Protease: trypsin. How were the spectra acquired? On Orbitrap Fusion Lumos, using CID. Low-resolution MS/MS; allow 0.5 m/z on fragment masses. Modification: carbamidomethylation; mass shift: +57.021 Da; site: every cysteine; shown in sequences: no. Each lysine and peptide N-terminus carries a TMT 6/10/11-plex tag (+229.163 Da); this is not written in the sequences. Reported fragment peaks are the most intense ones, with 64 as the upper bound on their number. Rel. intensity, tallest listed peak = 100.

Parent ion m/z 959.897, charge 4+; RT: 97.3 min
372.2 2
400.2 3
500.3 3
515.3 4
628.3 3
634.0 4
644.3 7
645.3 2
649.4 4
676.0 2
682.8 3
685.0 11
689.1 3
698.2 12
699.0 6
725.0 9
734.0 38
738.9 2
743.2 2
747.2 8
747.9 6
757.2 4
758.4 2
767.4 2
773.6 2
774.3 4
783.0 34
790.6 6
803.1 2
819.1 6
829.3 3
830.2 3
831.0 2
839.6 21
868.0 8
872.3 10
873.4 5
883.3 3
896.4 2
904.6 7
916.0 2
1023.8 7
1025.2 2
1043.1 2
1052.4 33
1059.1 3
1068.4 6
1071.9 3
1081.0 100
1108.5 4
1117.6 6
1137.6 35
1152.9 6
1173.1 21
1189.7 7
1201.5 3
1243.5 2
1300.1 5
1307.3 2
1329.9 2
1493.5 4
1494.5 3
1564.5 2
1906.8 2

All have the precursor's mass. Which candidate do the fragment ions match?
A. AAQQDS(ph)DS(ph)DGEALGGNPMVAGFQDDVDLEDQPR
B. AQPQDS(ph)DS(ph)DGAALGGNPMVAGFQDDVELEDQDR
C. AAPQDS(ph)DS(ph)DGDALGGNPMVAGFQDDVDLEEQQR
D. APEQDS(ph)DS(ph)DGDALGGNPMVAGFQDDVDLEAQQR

A
Per candidate, the matched b and y ions number 21 for A, 6 for B, 2 for C and 1 for D.

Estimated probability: 99%
Fragment assignments:
* 400.2 = y3+
* 515.3 = y4+
* 644.3 = y5+
* 757.2 = y6+
* 872.3 = y7+
* 1201.5 = y10+
* 738.9 = y12++
* 767.4 = y13++
* 803.1 = y14++
* 1023.8 = y18++
* 1052.4 = y19++
* 1081.0 = y20++
* 372.2 = b2+
* 500.3 = b3+
* 628.3 = b4+
* 743.2 = b5+
* 1025.2 = b7+
* 1307.3 = b9+
* 1493.5 = b11+
* 1564.5 = b12+
* 783.0 = b12++
* 839.6 = b13++
* 868.0 = b14++
* 1043.1 = y19-H2O++
* 698.2 = b11-H3PO4++
* 734.0 = b12-H3PO4++
* 904.6 = b16-H3PO4++
* 645.3 = y5+ isotope
* 758.4 = y6+ isotope
* 873.4 = y7+ isotope
* 1494.5 = b11+ isotope